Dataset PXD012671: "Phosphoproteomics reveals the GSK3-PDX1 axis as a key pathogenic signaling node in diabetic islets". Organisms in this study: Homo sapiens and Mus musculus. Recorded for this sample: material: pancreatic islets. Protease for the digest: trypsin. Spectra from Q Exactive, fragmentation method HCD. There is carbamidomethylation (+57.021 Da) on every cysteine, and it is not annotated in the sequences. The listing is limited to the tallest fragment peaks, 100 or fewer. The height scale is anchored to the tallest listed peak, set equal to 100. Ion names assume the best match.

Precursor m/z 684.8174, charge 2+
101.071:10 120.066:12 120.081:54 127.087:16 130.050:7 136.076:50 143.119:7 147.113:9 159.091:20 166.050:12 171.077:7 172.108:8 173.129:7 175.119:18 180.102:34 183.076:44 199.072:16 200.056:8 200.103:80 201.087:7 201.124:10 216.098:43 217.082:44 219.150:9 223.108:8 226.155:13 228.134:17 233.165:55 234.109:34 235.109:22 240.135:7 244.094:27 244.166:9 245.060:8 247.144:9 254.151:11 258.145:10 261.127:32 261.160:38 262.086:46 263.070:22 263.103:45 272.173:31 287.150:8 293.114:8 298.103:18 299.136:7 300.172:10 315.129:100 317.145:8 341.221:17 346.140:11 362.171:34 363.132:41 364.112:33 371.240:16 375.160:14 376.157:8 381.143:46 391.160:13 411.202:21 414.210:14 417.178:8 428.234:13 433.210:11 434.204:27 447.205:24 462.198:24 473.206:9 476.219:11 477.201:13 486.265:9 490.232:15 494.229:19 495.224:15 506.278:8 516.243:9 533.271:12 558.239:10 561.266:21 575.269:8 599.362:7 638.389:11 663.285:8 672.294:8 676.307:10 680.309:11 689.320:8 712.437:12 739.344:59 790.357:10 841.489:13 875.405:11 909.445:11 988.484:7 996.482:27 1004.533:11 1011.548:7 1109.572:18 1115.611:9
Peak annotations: y1 120.066, y2 234.109, y3 381.143, y4 494.229, y5 680.309, b2 200.103, b3 315.129, b4 462.198, b5 561.266, b6 689.320, b7 875.405, b8 988.484, y2-H2O 216.098, y2-NH3 217.082, y3-CH4SO 317.145, y3-H2O 363.132, y4-H2O 476.219, y4-NH3 477.201, y5-NH3 663.285, y6-H2O 790.357, b2-NH3 183.076, b3-NH3 298.103, b6-NH3 672.294, a2 172.108, a4 434.204, a5 533.271, parent-NH3++ 676.307, int DFV 362.171, int QDF 391.160, int VQW 414.210, int WLM[+15.9949] 447.205, int QDFV 490.232, imm Q 101.071, imm F 120.081, imm W 159.091
Best hit: AQDFVQWLM[+15.9949]NT
Reliability: 99%
PTMs: oxidation on M9
Intensity explained: 45%
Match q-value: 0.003
Precursor neutral mass: 1367.620 Da
Termini: one end was not made by the enzyme